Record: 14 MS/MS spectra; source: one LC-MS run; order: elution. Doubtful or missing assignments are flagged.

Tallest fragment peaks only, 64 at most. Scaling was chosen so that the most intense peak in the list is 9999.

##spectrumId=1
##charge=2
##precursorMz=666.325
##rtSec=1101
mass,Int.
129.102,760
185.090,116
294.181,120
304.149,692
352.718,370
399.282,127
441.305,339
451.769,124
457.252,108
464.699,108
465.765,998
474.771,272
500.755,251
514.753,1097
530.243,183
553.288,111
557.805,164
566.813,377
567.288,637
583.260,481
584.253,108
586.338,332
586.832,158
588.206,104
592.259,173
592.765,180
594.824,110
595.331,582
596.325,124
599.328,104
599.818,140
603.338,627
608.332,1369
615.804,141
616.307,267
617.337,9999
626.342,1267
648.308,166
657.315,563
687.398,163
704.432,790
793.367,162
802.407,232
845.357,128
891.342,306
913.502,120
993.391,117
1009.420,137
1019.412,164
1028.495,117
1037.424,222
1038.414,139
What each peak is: 185.090 internal-PS, 304.149 y3, 352.718 b6-H3PO4²⁺, 441.305 b3, 465.765 b8-H3PO4²⁺, 514.753 b8²⁺, 530.243 y5, 553.288 y10-H3PO4²⁺, 557.805 b10-H3PO4²⁺, 588.206 internal-PPS(ph)PE, 617.337 precursor-H3PO4²⁺, 657.315 precursor-H2O²⁺, 704.432 b6-H3PO4, 793.367 y8-H3PO4, 802.407 b6, 891.342 y8, 1028.495 b8
First choice: KRRPPS(ph)PEPST
P(correct): 0.95

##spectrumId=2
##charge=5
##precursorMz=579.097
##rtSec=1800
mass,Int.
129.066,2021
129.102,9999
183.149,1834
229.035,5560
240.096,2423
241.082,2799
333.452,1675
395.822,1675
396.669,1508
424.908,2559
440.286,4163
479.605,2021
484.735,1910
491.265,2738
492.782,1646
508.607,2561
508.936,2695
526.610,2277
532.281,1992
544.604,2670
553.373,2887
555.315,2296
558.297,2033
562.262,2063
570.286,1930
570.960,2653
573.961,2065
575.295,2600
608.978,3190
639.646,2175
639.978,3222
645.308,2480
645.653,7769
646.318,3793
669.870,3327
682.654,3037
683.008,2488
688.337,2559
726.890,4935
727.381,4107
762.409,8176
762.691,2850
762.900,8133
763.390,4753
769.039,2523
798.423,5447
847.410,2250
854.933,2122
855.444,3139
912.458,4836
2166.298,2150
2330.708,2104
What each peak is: 440.286 b4, 491.265 y8²⁺, 508.936 y13³⁺, 553.373 b5, 555.315 y9²⁺, 669.870 y11²⁺, 727.381 y12²⁺, 762.900 y13²⁺, 798.423 y14²⁺, 855.444 y15²⁺, 912.458 y16²⁺
First choice: KTPIIEEEQNNAAN(deam)TQKHPSRRSEL
P(correct): 0.80

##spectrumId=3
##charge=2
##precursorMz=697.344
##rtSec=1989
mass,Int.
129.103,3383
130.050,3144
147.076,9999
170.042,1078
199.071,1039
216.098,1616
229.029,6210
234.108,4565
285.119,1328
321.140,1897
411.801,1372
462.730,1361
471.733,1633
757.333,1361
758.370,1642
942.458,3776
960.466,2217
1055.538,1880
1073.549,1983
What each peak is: 130.050 y1-NH3, 147.076 y1, 216.098 y2-H2O, 234.108 y2, 321.140 y3, 471.733 b8-H2O²⁺, 758.370 b6, 942.458 b8-H2O, 960.466 b8, 1055.538 b9-H2O, 1073.549 b9
First choice: KSNIEE(cam)TTISSQ
P(correct): 0.15
Not ruled out: KSNIE(cam)ETTISSQ [0.15]
The site of the modification is ambiguous.

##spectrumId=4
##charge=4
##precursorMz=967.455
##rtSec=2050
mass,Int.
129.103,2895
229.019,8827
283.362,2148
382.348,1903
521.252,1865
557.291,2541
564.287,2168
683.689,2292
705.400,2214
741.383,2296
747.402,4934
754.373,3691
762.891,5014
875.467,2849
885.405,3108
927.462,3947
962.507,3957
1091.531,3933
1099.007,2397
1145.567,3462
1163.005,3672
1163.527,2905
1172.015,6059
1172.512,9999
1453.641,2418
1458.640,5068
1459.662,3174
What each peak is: 521.252 b9²⁺, 557.291 b5, 747.402 y6, 754.373 y14-NH3²⁺, 762.891 y14²⁺, 875.467 y7, 927.462 b8, 962.507 y8, 1091.531 y9, 1145.567 y10-NH3, 1163.005 b21-H2O²⁺, 1172.015 b21²⁺, 1172.512 b21²⁺ M+1, 1458.640 b13
First choice: KEVAENQQNQSSDPEEEKGSQPPPAAESQSSLRR(cit)Q
P(correct): 0.50
Not ruled out: KEVAENQQNQSSDPEEEKGSQPPPAAESQSSLR(cit)RQ [0.40]
The site of the modification is ambiguous.

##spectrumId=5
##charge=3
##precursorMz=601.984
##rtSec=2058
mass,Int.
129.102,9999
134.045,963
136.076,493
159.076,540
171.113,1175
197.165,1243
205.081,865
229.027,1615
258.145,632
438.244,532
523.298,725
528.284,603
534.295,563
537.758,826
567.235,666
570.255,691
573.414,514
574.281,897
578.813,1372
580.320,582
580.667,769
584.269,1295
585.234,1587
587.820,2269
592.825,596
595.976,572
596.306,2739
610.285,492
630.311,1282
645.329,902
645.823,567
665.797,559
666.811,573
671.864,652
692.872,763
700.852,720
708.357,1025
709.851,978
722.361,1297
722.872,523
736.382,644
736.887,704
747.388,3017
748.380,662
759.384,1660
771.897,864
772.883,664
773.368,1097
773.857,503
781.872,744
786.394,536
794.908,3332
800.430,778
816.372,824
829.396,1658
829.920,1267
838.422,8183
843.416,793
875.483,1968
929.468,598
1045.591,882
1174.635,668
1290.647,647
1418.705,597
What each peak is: 134.045 y1, 159.076 internal-SA, 171.113 internal-AV, 205.081 y2, 258.145 b5²⁺, 438.244 y8²⁺, 523.298 y10²⁺, 578.813 y11-H2O²⁺, 587.820 y11²⁺, 595.976 precursor-H2O³⁺, 596.306 precursor-NH3³⁺, 630.311 b6, 645.329 y12²⁺, 700.852 y13-H2O²⁺, 709.851 y13²⁺, 747.388 y7, 759.384 y14²⁺, 786.394 y15-NH3²⁺, 794.908 y15²⁺, 800.430 b15²⁺, 816.372 b8, 838.422 y16²⁺, 875.483 y8, 929.468 b9, 1045.591 y10, 1174.635 y11, 1418.705 y13
First choice: KSAVEDEGLKGK(me2)ISEAD
P(correct): 0.80

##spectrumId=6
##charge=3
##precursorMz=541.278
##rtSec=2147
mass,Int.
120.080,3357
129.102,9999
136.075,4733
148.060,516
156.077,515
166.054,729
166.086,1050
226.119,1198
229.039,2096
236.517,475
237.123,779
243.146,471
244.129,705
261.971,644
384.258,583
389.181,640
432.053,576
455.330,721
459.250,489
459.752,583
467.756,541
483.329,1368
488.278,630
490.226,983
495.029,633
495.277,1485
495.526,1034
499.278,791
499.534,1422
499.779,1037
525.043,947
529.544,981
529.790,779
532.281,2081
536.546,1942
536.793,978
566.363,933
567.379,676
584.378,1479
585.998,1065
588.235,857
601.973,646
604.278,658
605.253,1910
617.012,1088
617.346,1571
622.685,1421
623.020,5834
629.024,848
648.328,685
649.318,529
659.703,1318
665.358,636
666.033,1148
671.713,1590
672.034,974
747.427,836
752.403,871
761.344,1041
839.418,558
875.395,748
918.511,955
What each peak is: 136.075 imm. Y, 243.146 y2-H2O, 244.129 y2-NH3, 384.258 b4, 459.752 b9²⁺, 483.329 b5, 490.226 y4, 566.363 b6-H2O, 584.378 b6, 588.235 y5-NH3, 605.253 y5, 747.427 b7, 761.344 y7, 875.395 y8, 918.511 b9
First choice: KLAAVTYNGVDNN(deam)KN
P(correct): 0.45
Not ruled out: KLAAVTYNGVDN(deam)NKN [0.35]; KLAAVTYNGVDNNKN(deam) [0.20]
The site of the modification is ambiguous.

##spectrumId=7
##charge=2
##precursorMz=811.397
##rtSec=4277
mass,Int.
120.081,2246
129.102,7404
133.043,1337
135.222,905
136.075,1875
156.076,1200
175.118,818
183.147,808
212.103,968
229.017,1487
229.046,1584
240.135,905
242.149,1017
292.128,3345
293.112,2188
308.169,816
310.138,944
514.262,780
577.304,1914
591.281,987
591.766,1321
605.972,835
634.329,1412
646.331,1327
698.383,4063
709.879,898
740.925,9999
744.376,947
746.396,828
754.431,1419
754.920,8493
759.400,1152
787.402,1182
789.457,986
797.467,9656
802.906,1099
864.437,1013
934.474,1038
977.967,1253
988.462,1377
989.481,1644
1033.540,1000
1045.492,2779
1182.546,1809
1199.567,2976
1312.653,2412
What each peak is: 120.081 imm. F, 136.075 imm. Y, 212.103 internal-GPG, 292.128 y2-H2O, 293.112 y2-NH3, 310.138 y2, 577.304 y5, 591.281 b12-H2O²⁺, 591.766 b12-NH3²⁺, 634.329 y6, 759.400 a7, 787.402 b7, 988.462 b9, 1045.492 b10, 1182.546 b12-NH3, 1199.567 b12, 1312.653 b13
First choice: KPLN(deam)GFESNGPGLQY
P(correct): 0.75

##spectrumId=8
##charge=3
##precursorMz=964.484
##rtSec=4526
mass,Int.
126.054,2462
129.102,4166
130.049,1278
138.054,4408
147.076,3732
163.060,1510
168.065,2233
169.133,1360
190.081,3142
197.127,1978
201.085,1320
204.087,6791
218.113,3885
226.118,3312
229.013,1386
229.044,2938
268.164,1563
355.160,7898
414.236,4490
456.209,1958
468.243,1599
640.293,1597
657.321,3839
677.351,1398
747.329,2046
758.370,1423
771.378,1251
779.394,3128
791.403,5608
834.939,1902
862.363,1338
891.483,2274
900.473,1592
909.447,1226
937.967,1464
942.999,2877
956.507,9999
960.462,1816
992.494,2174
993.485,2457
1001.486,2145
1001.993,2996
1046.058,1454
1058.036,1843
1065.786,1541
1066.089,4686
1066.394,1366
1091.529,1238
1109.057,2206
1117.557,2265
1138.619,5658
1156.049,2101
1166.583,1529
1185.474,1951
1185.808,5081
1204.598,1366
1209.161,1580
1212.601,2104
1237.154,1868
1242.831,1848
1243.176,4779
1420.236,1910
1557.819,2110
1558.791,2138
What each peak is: 190.081 y2, 640.293 y6-NH3, 657.321 y6, 758.370 y7, 779.394 b14²⁺, 909.447 b16²⁺, 1001.486 b18-H2O²⁺, 1001.993 b18-NH3²⁺, 1058.036 b19-H2O²⁺, 1109.057 b20-NH3²⁺, 1117.557 b20²⁺
First choice: KIVQTYHVNMAGTNPYTTITPQEING with an M+1 precursor
P(correct): 0.60

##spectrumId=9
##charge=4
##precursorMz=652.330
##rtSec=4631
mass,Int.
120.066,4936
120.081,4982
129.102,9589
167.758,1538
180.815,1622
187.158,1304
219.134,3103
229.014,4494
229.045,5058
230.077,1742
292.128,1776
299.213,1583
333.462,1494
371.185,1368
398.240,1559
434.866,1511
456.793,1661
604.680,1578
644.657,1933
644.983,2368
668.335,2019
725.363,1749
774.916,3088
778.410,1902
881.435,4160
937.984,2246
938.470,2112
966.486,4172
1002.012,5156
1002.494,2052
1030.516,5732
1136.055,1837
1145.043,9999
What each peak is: 120.066 y1, 120.081 imm. F, 219.134 y2, 230.077 internal-GN(deam)G, 644.657 b17³⁺, 668.335 b18³⁺, 881.435 b15²⁺, 937.984 b16²⁺, 966.486 b17²⁺, 1002.012 b18²⁺, 1030.516 b19²⁺, 1136.055 b22-H2O²⁺, 1145.043 b22²⁺
First choice: KVGELKDDDFERISELGAGN(deam)GGVVT
P(correct): 0.75
Not ruled out: KVGELKDDDFERISELGAGNGGVVT with an M+1 precursor [0.15]
The extra dalton could be deamidation or an isotope peak.

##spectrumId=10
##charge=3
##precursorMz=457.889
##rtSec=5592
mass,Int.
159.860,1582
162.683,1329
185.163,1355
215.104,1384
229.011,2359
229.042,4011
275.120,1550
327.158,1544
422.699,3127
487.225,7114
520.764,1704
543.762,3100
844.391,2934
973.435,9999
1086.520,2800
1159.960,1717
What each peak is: -
First choice: not identified

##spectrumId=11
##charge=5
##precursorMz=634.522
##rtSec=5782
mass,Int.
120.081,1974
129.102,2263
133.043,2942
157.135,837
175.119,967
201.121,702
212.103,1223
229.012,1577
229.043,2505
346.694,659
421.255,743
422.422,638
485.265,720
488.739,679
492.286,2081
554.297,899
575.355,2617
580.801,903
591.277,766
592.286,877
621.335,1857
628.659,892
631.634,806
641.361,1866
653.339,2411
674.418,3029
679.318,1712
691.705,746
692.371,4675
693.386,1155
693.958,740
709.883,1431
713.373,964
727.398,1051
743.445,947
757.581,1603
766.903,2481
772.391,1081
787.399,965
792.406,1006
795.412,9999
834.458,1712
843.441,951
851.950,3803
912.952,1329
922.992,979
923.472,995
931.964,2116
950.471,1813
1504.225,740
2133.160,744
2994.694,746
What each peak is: 120.081 imm. F, 133.043 imm. C(cam), 175.119 y1, 346.694 y6²⁺, 421.255 y3, 492.286 y4, 621.335 y5, 653.339 y11²⁺, 692.371 y6, 709.883 y12²⁺, 766.903 y13²⁺, 795.412 y14²⁺, 843.441 y15-NH3²⁺, 851.950 y15²⁺, 923.472 b17-H2O²⁺, 931.964 y16²⁺
First choice: MAEQ(deam)ATKSVLFVC(cam)LGNIC(cam)RSPIAEAVFR
P(correct): 0.55
Not ruled out: MAEQATKSVLFVC(cam)LGNIC(cam)RSPIAEAVFR with an M+1 precursor [0.35]
The extra dalton could be deamidation or an isotope peak.

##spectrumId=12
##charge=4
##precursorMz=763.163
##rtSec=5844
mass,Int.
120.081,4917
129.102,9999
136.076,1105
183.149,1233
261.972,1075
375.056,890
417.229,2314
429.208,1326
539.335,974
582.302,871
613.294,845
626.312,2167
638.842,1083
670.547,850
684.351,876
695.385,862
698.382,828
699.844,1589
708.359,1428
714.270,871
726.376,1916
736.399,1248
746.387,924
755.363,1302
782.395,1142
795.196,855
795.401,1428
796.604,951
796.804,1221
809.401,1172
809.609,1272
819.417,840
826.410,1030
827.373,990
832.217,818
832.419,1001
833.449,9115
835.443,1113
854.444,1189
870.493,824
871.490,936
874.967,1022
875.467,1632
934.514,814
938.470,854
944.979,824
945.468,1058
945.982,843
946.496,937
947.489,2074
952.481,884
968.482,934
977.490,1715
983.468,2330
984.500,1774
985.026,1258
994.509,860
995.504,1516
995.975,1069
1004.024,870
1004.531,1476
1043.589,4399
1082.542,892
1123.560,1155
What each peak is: 120.081 imm. F, 417.229 y7²⁺, 429.208 b4, 613.294 b6, 698.382 a7, 708.359 b7-H2O, 726.376 b7, 736.399 y6, 826.410 b15²⁺, 833.449 y7, 854.444 b8, 870.493 y15²⁺, 938.470 b17-H2O²⁺, 947.489 b17²⁺, 983.468 b9, 995.504 b18-NH3²⁺, 1004.024 b18²⁺, 1004.531 b18²⁺ M+1, 1043.589 y9, 1082.542 b10
First choice: KANDPSLQEVN(deam)LNNIKNIPIPTLREFA
P(correct): 0.65
Not ruled out: KANDPSLQEVNLN(deam)NIKNIPIPTLREFA [0.10]; KANDPSLQEVNLNN(deam)IKNIPIPTLREFA [0.05]
The site of the modification is ambiguous.

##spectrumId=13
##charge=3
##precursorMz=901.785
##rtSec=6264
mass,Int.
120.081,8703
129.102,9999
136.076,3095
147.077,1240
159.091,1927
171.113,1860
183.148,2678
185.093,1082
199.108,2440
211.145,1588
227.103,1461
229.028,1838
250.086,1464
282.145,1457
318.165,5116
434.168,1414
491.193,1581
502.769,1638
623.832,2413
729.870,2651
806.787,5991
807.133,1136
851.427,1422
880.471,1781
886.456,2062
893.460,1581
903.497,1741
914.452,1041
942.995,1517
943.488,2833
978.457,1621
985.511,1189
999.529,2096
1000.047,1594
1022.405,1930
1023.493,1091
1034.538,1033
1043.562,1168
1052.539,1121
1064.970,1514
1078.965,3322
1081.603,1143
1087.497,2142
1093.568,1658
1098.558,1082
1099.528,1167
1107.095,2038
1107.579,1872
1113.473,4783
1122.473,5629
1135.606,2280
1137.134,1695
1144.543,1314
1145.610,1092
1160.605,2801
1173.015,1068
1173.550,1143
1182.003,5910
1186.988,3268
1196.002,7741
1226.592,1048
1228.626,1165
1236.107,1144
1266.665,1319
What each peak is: 120.081 imm. F, 250.086 y2, 434.168 y4, 491.193 y5, 502.769 b8²⁺, 623.832 b10²⁺, 729.870 b12²⁺, 886.456 b15²⁺, 914.452 y9-H2O, 942.995 b16²⁺, 999.529 b17²⁺, 1034.538 b18-NH3²⁺, 1098.558 b19-NH3²⁺, 1107.095 b19²⁺, 1135.606 b20²⁺
First choice: SRRFQTIDIEPDIEALLSQGPSC(cam)A
P(correct): 0.90

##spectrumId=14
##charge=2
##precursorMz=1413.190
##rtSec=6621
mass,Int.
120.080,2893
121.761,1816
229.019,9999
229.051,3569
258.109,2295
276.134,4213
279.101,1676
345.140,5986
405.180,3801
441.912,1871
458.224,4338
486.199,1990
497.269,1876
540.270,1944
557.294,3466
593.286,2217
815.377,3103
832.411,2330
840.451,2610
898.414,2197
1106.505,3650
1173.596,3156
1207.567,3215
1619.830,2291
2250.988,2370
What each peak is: 120.080 imm. F, 345.140 b3, 405.180 internal-FQE, 458.224 b4, 497.269 internal-PQSLA, 540.270 b5-NH3, 557.294 b5, 593.286 y5, 815.377 b7, 1106.505 b9, 1207.567 b10
First choice: TNEIVEEQYTPQSLATLESVFQELG
P(correct): 0.90

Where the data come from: Organism of origin: Homo sapiens. The sample: material: frontal cortex; clinical group: Alzheimer's disease. The protease used was Lys-N. Recorded with HCD fragmentation (instrument: Orbitrap Eclipse).